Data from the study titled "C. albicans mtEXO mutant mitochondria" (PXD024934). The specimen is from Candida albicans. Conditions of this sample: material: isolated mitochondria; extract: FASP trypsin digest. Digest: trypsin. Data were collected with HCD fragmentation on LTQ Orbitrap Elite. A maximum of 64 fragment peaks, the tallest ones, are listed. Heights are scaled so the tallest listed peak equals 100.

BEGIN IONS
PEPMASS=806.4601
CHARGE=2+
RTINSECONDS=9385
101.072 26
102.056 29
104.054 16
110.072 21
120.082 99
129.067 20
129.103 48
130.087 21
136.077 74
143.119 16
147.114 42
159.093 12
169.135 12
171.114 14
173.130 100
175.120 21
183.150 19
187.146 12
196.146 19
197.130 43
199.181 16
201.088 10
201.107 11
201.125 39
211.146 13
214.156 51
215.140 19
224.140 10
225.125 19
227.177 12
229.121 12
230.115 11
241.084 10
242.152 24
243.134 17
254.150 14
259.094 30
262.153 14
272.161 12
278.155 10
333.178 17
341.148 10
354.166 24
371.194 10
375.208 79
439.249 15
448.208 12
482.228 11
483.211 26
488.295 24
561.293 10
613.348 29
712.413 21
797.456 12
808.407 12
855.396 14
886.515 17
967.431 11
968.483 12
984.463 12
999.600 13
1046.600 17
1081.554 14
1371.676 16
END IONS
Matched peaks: y1 147.114 | y2 278.155 | y3 375.208 | y4 488.295 | y8 886.515 | y9 999.600 | b2 242.152 | b3 371.194 | y1-H2O 129.103 | y1-NH3 130.087 | b2-H2O 224.140 | b2-NH3 225.125 | b3-NH3 354.166 | b4-H2O 482.228 | b4-NH3 483.211 | a1 101.072 | a2 214.156 | precursor-H2O(2+) 797.456 | imm(E) 102.056 | imm(M) 104.054
Shortlist:
  QIEELIEAVVLPMK, probability 99%
Mods: none; Chemical formula: C73H126N16O22S; Theoretical neutral mass: 1610.8953 Da; Error: +6.4 ppm; Cleavages seen: 8 of 13; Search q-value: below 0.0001; Taxon: Candida albicans; Precursor neutral mass: 1610.906 Da; Order not shown by the fragments: Q1-I2, E4-L5, E7-V10